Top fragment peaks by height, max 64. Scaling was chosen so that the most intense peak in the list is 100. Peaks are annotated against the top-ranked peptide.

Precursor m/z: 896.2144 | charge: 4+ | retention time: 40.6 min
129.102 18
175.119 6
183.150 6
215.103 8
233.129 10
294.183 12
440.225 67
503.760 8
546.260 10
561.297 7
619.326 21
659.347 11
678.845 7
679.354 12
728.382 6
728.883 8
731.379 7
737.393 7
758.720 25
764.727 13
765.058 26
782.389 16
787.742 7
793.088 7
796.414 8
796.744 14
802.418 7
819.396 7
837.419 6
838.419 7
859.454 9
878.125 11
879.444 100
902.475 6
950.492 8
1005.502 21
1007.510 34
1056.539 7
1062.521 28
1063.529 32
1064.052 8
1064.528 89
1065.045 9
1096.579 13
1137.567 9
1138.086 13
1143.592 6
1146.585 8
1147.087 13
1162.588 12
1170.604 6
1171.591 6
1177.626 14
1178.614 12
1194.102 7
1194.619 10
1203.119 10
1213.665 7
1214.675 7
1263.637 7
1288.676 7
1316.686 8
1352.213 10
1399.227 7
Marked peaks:
- 175.119: y1 +R
- 619.326: y5
- 782.389: y6 +Y
- 879.444: y7 +P
- 440.225: y7++
- 950.492: y8 +A
- 1007.510: y9 +G
- 1064.528: y10 +G
- 1177.626: y11 +L
- 1064.052: y20++
- 1170.604: y22++ +NV
- 1263.637: y24++ +SV
- 215.103: b2 +VD
- 546.260: b5 +LSM
- 659.347: b6 +I
- 1056.539: b10
- 1143.592: b11 +S
- 678.845: b13++ +VN
- 728.382: b14++ +V
- 1146.585: b22++
- 764.727: b22+++
- 1203.119: b23++ +L
- 802.418: b23+++
- 1316.686: b26++ +LGG
- 878.125: b26+++
- 1352.213: b27++ +A
- 1137.567: b22-H2O++
- 1194.102: b23-H2O++
- 1194.619: b23-NH3++
- 728.883: b14++ M+1
- 765.058: b22+++ M+1
- 1147.087: b22++ M+1
Candidate: VDLSMIKPGDSVNVLGSHHGFTLLGGAPYAEMLR - 99%
Chemical formula: C159H253N43O47S2; Monoisotopic mass: 3580.8170 Da; Matched intensity: 62%; Residues the ladder does not order: V1-D2, L3-M5, K7-D10, L15-T22, A30-L33

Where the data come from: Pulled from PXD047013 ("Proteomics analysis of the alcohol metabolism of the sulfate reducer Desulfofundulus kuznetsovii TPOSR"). Material from Desulfofundulus sp. TPOSR was analysed. Recorded for this sample: strain: TPOSR (DSM 110707); genome: GCF_011393055.1; material: cells; treatment: lactate (20 mM) as electron donor; time: mid-exponential phase. Digested with trypsin. The measurements used Orbitrap Exploris 480 as the mass spectrometer and HCD for fragmentation.